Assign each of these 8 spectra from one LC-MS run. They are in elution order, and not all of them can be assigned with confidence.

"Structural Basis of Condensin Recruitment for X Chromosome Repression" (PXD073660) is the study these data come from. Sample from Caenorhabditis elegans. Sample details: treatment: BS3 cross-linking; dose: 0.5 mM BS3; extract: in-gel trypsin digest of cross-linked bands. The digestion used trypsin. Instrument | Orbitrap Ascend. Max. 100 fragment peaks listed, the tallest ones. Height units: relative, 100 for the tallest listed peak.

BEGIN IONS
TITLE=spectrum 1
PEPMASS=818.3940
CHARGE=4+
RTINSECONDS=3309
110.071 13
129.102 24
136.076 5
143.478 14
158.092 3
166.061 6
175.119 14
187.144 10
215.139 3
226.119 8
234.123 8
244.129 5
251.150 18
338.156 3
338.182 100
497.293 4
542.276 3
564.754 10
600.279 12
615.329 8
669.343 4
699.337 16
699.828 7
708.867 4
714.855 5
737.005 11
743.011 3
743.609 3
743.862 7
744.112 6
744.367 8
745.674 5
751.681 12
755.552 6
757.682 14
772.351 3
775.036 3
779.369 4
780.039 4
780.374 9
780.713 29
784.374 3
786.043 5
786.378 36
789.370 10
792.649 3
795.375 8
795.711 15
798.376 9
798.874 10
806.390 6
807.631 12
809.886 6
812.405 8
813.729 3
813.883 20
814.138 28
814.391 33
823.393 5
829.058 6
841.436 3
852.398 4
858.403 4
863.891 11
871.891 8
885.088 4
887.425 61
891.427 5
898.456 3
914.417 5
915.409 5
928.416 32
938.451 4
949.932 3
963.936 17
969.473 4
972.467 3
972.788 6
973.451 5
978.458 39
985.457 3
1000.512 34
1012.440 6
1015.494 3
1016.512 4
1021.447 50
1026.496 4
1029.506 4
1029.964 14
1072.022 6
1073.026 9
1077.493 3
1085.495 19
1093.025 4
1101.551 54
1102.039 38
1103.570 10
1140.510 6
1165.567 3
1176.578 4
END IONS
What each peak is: -
Hits: not identified

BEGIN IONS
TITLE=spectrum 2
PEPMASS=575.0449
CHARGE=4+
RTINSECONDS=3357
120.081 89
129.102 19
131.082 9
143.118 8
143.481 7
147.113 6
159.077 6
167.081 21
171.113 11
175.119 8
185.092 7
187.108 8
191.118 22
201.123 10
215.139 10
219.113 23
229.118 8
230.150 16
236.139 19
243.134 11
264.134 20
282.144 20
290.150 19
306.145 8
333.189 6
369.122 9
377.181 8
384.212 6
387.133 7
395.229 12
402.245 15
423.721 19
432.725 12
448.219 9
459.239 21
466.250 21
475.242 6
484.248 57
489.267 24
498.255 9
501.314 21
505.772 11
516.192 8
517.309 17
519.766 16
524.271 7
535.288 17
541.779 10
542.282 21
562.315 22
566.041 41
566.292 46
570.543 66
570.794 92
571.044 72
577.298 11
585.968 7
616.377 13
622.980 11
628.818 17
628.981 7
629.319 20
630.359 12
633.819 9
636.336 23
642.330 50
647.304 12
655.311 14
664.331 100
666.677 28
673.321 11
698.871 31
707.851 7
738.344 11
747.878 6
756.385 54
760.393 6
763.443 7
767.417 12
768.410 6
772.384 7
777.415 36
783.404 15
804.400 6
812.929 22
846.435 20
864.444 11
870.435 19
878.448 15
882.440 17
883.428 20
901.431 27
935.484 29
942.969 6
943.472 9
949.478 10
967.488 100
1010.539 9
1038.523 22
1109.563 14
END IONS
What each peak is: y1 +R = 175.119; y3 +NI = 402.245; y4 +V = 501.314; y5 +E = 630.359; y6 +H = 767.417; y6(2+) = 384.212; y7 +D = 882.440; y8 +K = 1010.539; y8(2+) = 505.772; y9(2+) +L = 562.315; y10(2+) +C[Carbamidomethyl] = 642.330; y11(2+) +L = 698.871; y11(3+) = 466.250; y12(2+) +D = 756.385; y13(2+) +L = 812.929; y14(2+) +M = 878.448; y14(3+) = 585.968; y15(2+) +E = 942.969; y15(3+) = 628.981; y16(3+) +I = 666.677; b4 = 542.282; b5 +M = 673.321; b7 +LD = 901.431; y10-17(2+) = 633.819; y12-17(2+) = 747.878; b2-18 = 282.144; b3-18 = 395.229; b4-18 = 524.271; b5-18 = 655.311; b7-18 = 883.428; precursor-18(4+) = 570.543; precursor-17(4+) = 570.794; precursor-17(4+) iso1 = 571.044; y15(2+) iso1 = 943.472
Hits:
1. [Acetyl]-EKIEMLDLC[Carbamidomethyl]LKDHEVNIR: favoured
2. EK[Acetyl]IEMLDLC[Carbamidomethyl]LKDHEVNIR: outside chance

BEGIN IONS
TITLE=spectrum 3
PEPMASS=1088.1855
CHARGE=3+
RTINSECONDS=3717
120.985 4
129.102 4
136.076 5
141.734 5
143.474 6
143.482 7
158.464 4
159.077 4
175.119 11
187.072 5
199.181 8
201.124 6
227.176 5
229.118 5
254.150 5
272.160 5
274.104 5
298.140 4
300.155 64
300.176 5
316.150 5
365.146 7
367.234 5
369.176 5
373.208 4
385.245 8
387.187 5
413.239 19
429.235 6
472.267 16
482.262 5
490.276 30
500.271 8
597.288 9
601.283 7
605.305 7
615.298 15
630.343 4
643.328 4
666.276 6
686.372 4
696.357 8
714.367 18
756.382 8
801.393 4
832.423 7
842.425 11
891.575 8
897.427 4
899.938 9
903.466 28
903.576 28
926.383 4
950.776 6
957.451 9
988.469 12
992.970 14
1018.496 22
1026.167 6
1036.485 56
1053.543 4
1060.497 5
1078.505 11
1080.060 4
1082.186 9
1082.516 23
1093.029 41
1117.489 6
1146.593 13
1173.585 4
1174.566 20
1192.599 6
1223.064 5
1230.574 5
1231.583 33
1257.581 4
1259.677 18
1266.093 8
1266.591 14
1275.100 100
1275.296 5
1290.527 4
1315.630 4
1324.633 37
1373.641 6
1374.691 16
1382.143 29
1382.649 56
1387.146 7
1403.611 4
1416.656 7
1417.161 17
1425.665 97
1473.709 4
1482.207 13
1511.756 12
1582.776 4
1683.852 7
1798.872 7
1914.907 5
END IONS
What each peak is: y1 +R = 175.119; y3 +W[Oxidation]L = 490.276; y4 +D = 605.305; y6 +NI = 832.423; y7 +A = 903.466; y8 +D = 1018.496; y9 +K = 1146.593; y10 +L = 1259.677; y10(2+) = 630.343; y11 +D = 1374.691; y12 +H = 1511.756; y12(2+) = 756.382; y14 +TA = 1683.852; y14(2+) = 842.425; y15 +D = 1798.872; y15(2+) = 899.938; y16(2+) +D = 957.451; y17(2+) +A = 992.970; y18(2+) +S = 1036.485; y19(2+) +I = 1093.029; y20(2+) +Y = 1174.566; y21(2+) +N = 1231.583; y22(2+) +S = 1275.100; y23(2+) +V = 1324.633; y24(2+) +D = 1382.143; y25(2+) +S = 1425.665; y26(2+) +L = 1482.207; y26(3+) = 988.469; y27(3+) +L = 1026.167; b2 +AD = 187.072; b3 +L = 300.155; b4 +L = 413.239; b5 +S = 500.271; b6 +D = 615.298; b7 +V = 714.367; b8 +S = 801.393; b10 +NY = 1078.505; b26(2+) = 1387.146; y3-18 = 472.267; y21-17(2+) = 1223.064; y22-18(2+) = 1266.093; y22-17(2+) = 1266.591; y23-18(2+) = 1315.630; y24-17(2+) = 1373.641; y25-18(2+) = 1416.656; y25-17(2+) = 1417.161; b5-18 = 482.262; b6-18 = 597.288; b7-18 = 696.357; b9-18 = 897.427; b10-18 = 1060.497; b11-18 = 1173.585; a2 = 159.077; a3 = 272.160; a4 = 385.245; a7 = 686.372; precursor-18(3+) = 1082.186; precursor-17(3+) = 1082.516; int(LL-28) = 199.181; int(LS) = 201.124; int(LL) = 227.176; int(DL) = 229.118; int(SAD) = 274.104; int(LSD-18) = 298.140; int(LSD) = 316.150; int(SNY) = 365.146; int(ISAD) = 387.187; int(DLLS) = 429.235; imm Y = 136.076; y24(2+) iso1 = 1382.649
Hits:
1. ADLLSDVSNYISADDTAHDLKDANIDW[Oxidation]LR: favoured

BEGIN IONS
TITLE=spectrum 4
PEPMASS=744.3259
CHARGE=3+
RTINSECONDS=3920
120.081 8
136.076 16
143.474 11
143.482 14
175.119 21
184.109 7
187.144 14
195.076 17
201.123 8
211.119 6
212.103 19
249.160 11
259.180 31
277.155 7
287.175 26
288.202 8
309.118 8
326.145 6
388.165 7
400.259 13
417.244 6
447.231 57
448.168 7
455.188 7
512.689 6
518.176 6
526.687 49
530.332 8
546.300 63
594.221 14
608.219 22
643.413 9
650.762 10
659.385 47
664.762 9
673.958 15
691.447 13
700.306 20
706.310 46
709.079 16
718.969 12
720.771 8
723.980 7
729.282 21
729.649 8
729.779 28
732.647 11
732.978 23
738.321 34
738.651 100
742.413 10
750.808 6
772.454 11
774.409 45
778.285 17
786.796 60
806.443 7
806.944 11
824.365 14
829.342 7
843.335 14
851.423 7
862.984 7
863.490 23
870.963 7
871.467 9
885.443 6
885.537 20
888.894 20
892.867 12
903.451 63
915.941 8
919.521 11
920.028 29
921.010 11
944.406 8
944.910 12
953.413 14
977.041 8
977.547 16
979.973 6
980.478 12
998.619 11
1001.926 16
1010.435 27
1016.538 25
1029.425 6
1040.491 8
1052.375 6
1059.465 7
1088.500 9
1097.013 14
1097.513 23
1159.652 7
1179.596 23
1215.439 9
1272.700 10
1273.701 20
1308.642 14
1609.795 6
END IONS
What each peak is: y1 +R = 175.119; y4 +GTN = 447.231; y5 +V = 546.300; y6 +I = 659.385; y7 +D = 774.409; y8 +E = 903.451; y9 +I = 1016.538; y10 +Y = 1179.596; y11 +E = 1308.642; y14 +GML = 1609.795; y15(2+) +E[Cation:Ca] = 888.894; y16(2+) +E = 953.413; y17(2+) +N = 1010.435; y17(3+) = 673.958; y18(3+) +P = 706.310; b2 +NP = 212.103; b3 +N = 326.145; b4 +E = 455.188; b9 = 1052.375; b10 +Y = 1215.439; y8-18 = 885.443; y16-18(2+) = 944.406; y17-17(2+) = 1001.926; b2-17 = 195.076; b3-17 = 309.118; a2 = 184.109; precursor-18(3+) = 738.321; precursor-17(3+) = 738.651; int(YI-28) = 249.160; int(YI) = 277.155; imm Y = 136.076; y16-18(2+) iso1 = 944.910
Hits:
1. NPNEEGMLEYIEDIVGTNR, carrying a calcium ion in place of two protons (+37.947 Da) at an undetermined site: probable

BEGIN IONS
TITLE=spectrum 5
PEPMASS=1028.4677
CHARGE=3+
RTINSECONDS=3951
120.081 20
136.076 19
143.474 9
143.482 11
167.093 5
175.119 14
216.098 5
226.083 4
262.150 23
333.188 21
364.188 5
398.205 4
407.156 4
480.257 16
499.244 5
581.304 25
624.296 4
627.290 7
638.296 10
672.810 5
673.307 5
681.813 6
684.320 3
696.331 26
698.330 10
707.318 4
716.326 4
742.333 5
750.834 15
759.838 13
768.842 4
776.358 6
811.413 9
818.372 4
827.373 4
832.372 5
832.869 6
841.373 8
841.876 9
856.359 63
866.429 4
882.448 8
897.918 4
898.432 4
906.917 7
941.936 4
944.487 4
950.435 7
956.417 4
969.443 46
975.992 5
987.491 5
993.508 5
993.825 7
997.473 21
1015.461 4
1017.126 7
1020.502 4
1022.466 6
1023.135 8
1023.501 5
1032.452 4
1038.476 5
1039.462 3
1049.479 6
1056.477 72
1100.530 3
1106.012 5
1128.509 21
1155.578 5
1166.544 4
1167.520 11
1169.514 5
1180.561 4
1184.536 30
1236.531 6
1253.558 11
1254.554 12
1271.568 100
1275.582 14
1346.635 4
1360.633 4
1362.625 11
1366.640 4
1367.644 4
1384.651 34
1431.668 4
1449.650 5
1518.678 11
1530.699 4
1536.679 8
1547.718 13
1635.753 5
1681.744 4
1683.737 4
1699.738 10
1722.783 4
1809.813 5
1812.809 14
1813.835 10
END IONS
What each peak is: y1 +R = 175.119; y2 +S = 262.150; y3 +A = 333.188; y4 +F = 480.257; y5 +T = 581.304; y6 +D = 696.331; y7 +C[Carbamidomethyl] = 856.359; y8 +L = 969.443; y9 +S = 1056.477; y10 +Q = 1184.536; y11 +S = 1271.568; y12 +L = 1384.651; y13 +Y = 1547.718; b5 = 627.290; b6 +A = 698.330; b7 +L = 811.413; b8 +A = 882.448; b9 +D = 997.473; b9(2+) = 499.244; b10 +M = 1128.509; b11 +F = 1275.582; b11(2+) = 638.296; b12 +S = 1362.625; b12(2+) = 681.813; b13 +S = 1449.650; b14 +S = 1536.679; b14(2+) = 768.842; b15 +Y = 1699.738; b16(2+) +L = 906.917; b17(2+) +S = 950.435; y9-18 = 1038.476; y10-17 = 1167.520; y11-18 = 1253.558; y12-18 = 1366.640; y12-17(2+) = 684.320; y13-17 = 1530.699; b12-18(2+) = 672.810; b13-18(2+) = 716.326; b14-18 = 1518.678; b14-18(2+) = 759.838; b15-18 = 1681.744; b15-18(2+) = 841.373; b16-18(2+) = 897.918; b20-17(2+) = 1106.012; precursor-18(3+) = 1022.466; int(SQ) = 216.098; int(SYL) = 364.188; imm F = 120.081; imm Y = 136.076; b12-18(2+) iso1 = 673.307; b15-18(2+) iso1 = 841.876; y11-18 iso1 = 1254.554; y12-18 iso1 = 1367.644
Hits:
1. MSTLH[Carbamidomethyl]ALADMFSSSYLSQSLC[Carbamidomethyl]DTFASR: uncertain
2. M[Carbamidomethyl]STLHALADMFSSSYLSQSLC[Carbamidomethyl]DTFASR: outside chance

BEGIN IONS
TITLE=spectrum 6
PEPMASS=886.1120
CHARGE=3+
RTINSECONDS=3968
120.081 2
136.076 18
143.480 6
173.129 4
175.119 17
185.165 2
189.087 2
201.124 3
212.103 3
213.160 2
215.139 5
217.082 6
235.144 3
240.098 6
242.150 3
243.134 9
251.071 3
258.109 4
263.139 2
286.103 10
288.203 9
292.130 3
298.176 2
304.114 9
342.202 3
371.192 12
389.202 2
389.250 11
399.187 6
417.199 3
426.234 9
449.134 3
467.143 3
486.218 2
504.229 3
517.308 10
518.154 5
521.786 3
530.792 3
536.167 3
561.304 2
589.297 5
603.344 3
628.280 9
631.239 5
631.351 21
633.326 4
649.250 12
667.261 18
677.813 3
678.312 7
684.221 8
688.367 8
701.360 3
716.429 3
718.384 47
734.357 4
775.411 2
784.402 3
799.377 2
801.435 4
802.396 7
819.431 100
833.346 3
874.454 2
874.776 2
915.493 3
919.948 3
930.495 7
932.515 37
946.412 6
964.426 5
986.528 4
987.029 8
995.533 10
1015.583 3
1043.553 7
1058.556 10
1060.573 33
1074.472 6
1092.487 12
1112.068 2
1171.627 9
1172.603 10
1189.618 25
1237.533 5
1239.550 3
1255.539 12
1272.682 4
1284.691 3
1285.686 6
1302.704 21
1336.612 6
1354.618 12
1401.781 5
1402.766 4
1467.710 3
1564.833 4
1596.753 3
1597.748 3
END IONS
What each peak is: y1 +R = 175.119; y2 +L = 288.203; y3 +T = 389.250; y4 +Q = 517.308; y5 +N = 631.351; y6 +S = 718.384; y7 +T = 819.431; y8 +L = 932.515; y9 +Q = 1060.573; y9(2+) = 530.792; y10 +E = 1189.618; y11 +L = 1302.704; y13 +YV = 1564.833; y17(2+) = 995.533; b2 +TD = 217.082; b3 +S = 304.114; b4 +L = 417.199; b5 +S = 504.229; b6 +M[Dioxidation] = 667.261; b9 +PSI = 964.426; b10 +Q = 1092.487; b11 +Y = 1255.539; b12 +V = 1354.618; b13 +L = 1467.710; b14 +E = 1596.753; y6-17 = 701.360; y8-17 = 915.493; y9-17 = 1043.553; y9-18(2+) = 521.786; y11-18 = 1284.691; y17-18(2+) = 986.528; b3-18 = 286.103; b4-18 = 399.187; b5-18 = 486.218; b6-18 = 649.250; b9-18 = 946.412; b10-18 = 1074.472; b11-18 = 1237.533; b12-18 = 1336.612; a2 = 189.087; a4 = 389.202; int(SL-28) = 173.129; int(VL-28) = 185.165; int(SL) = 201.124; int(VL) = 213.160; int(LT) = 215.139; int(YV-28) = 235.144; int(EQ-18) = 240.098; int(IQ) = 242.150; int(LE) = 243.134; int(SM[Dioxidation]) = 251.071; int(EQ) = 258.109; int(YV) = 263.139; int(QY) = 292.130; int(PSI) = 298.176; int(VLE) = 342.202; int(LEQ) = 371.192; int(PSIQ) = 426.234; int(PSIQY) = 589.297; int(PSIQYV) = 688.367; imm Y = 136.076; y17-18(2+) iso1 = 987.029; b14 iso1 = 1597.748
Hits:
1. TDSLSM[Dioxidation]PSIQYVLEQLTSNQTLR: probable
Modified residues: dioxidation on M6; Molecular formula: C112H186N30O42S; Stretches of unproven order: T1-D2, P7-I9

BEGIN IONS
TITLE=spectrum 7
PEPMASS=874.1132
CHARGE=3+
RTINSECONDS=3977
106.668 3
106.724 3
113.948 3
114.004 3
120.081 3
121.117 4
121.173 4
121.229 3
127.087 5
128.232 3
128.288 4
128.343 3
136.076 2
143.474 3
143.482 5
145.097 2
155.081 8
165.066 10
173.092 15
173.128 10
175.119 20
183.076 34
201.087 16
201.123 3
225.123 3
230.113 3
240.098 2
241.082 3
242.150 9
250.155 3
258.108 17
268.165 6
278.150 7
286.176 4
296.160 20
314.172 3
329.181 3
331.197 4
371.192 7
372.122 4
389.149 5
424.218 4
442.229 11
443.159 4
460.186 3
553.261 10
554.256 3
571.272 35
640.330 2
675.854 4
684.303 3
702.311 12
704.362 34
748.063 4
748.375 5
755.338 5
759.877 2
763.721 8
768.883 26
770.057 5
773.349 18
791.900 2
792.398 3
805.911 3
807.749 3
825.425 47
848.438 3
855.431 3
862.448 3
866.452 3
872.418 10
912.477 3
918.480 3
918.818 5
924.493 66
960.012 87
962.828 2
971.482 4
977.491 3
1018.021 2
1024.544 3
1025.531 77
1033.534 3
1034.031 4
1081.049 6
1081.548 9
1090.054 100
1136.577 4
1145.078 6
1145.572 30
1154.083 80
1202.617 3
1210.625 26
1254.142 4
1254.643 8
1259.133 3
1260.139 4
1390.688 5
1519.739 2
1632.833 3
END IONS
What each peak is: y1 +R = 175.119; y10(2+) = 640.330; y11(2+) +A = 675.854; y12(2+) +G = 704.362; y13(2+) +E = 768.883; y14(2+) +L = 825.425; y16(2+) +VV = 924.493; y17(2+) +A = 960.012; y18(2+) +M = 1025.531; y19(2+) +E = 1090.054; y20(2+) +Q = 1154.083; y21(2+) +I = 1210.625; y22(2+) +S = 1254.142; b2 +[Acetyl]-AS = 201.087; b3 +I = 314.172; b4 +Q = 442.229; b5 +E = 571.272; b6 +M = 702.311; b7 +A = 773.349; b8 +V = 872.418; b9 +V = 971.482; y6-17 = 748.375; y12-17 = 1390.688; y13-17 = 1519.739; y13-18(2+) = 759.877; y15-17(2+) = 866.452; y19-18(2+) = 1081.049; y19-17(2+) = 1081.548; y20-18(2+) = 1145.078; y20-17(2+) = 1145.572; b2-18 = 183.076; b3-18 = 296.160; b4-18 = 424.218; b5-18 = 553.261; b6-18 = 684.303; b7-18 = 755.338; a2 = 173.092; a3 = 286.176; int(SI-28) = 173.128; int(SI) = 201.123; int(QE-28) = 230.113; int(QE-18) = 240.098; int(IQ) = 242.150; int(QE) = 258.108; int(SIQ) = 329.181; int(IQE) = 371.192; int(QEM) = 389.149; int(QEMA) = 460.186; imm Y = 136.076; y22(2+) iso1 = 1254.643
Hits:
1. [Acetyl]-ASIQEMAVVLEGAQC[Carbamidomethyl]IIGYRVDR: probable
Modified residues: acetylation on the N-terminus and carbamidomethylation on C15; Molecular formula: C112H186N32O36S2; Stretches of unproven order: Q14-D22

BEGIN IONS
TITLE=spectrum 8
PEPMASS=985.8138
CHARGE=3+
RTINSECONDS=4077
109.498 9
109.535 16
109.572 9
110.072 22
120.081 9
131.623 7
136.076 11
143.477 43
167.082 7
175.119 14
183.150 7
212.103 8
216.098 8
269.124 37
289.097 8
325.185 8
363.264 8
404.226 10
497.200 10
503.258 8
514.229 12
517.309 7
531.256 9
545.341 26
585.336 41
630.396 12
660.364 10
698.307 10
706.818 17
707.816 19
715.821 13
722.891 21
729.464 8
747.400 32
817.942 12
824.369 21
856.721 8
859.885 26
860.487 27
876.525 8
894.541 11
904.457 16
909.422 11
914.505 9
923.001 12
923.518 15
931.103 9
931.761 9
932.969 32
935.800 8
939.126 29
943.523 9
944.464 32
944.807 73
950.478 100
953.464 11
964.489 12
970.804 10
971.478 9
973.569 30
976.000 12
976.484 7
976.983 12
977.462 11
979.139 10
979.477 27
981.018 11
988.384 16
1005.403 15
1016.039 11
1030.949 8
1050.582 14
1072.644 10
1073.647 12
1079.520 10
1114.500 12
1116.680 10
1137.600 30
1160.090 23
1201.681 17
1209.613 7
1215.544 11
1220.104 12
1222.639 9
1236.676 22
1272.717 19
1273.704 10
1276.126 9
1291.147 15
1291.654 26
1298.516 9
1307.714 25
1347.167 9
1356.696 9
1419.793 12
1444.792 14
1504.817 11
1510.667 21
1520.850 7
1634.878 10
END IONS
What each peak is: y1 +R = 175.119; y3 +TQ = 404.226; y4 +L = 517.309; y5 +I = 630.396; y6 +V = 729.464; y7 +F = 876.525; y16(2+) = 943.523; b12 = 1298.516; b14 +LV = 1510.667; b15(2+) +H = 824.369; b16(2+) +A = 859.885; b17(2+) +V = 909.422; y22-17(2+) = 1276.126; a2 = 216.098; imm H = 110.072; imm F = 120.081
Hits:
1. NESGEDHSVDVELVHAVS[Formyl]M[Oxidation]FVILTQR: favoured